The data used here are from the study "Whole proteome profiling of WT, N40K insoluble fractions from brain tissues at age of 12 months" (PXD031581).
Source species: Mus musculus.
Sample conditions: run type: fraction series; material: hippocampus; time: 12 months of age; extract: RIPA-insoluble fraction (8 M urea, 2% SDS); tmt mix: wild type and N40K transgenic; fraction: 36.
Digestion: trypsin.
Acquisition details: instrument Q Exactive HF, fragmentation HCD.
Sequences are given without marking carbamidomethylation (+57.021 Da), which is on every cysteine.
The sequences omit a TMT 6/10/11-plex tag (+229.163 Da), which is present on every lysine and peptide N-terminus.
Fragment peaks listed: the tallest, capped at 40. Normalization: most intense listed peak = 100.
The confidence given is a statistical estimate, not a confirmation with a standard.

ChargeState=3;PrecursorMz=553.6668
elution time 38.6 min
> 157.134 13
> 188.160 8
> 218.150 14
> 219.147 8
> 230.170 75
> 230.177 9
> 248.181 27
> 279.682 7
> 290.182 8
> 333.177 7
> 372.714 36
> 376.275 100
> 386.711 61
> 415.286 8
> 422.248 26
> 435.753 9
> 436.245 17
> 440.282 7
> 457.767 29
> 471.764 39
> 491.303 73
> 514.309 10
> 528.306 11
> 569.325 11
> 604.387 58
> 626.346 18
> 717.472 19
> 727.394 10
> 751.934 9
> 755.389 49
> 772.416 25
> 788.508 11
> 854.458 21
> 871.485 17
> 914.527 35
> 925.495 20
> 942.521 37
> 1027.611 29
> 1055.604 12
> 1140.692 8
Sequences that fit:
1. AREGEVAIIDK, 99%
Mods: only the fixed ones
Bond coverage: 6 of 10
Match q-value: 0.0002
Protein match: Connector enhancer of kinase suppressor of ras 2 (Cnksr2, Q80YA9)
Neutral mass: 1657.979 Da
Stretches of unproven order: A1-E5
Assignments:
230.170	tag ion
376.275	y1
386.711	b5++
436.245	b6++
440.282	b2-NH3
471.764	b7++
491.303	y2
528.306	b8++
569.325	b3-NH3
604.387	y3
626.346	b4-NH3
717.472	y4
755.389	b5-NH3
772.416	b5
788.508	y5
854.458	b6-NH3
871.485	b6
914.527	a7
925.495	b7-NH3
942.521	b7
1027.611	a8
1055.604	b8